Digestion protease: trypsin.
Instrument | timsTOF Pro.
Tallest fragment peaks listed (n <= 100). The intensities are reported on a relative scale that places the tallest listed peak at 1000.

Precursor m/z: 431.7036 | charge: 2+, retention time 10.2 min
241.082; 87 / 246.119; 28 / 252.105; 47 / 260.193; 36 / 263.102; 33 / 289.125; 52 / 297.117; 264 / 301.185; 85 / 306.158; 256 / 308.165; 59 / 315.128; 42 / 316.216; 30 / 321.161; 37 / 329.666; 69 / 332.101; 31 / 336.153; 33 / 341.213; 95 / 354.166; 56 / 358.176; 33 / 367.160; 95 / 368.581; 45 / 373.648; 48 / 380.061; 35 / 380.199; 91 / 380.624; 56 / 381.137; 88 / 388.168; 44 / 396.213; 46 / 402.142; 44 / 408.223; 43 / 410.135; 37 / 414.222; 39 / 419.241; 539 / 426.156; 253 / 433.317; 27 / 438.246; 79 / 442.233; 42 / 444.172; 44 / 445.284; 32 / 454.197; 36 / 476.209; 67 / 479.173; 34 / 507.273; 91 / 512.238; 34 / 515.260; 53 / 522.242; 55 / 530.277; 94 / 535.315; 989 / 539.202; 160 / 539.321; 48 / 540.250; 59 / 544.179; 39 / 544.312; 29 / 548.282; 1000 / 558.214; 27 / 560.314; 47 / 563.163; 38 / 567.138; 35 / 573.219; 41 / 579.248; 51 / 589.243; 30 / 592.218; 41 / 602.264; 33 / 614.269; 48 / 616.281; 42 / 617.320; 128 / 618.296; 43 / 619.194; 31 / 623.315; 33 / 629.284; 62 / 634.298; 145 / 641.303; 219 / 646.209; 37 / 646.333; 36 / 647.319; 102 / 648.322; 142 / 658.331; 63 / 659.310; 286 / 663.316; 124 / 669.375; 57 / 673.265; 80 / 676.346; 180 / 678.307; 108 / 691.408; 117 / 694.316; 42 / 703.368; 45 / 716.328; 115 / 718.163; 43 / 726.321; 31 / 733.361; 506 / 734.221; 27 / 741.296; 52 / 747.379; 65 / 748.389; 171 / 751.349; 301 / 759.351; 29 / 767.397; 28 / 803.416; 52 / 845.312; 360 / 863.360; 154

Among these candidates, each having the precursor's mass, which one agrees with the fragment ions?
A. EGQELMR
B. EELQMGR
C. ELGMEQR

A, peptide EGQELMR. The b and y ion matches total 7 for A, 2 for B and 1 for C.

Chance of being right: 0.98
Assignments: 297.12 [b3-18], 306.16 [y2], 315.13 [b3], 329.67 [y5-18^2], 358.18 [y6-18^2], 419.24 [y3], 426.16 [b4-18], 444.17 [b4], 530.28 [y4-18], 548.28 [y4], 658.33 [y5-18], 659.31 [y5-17], 676.35 [y5], 733.36 [y6]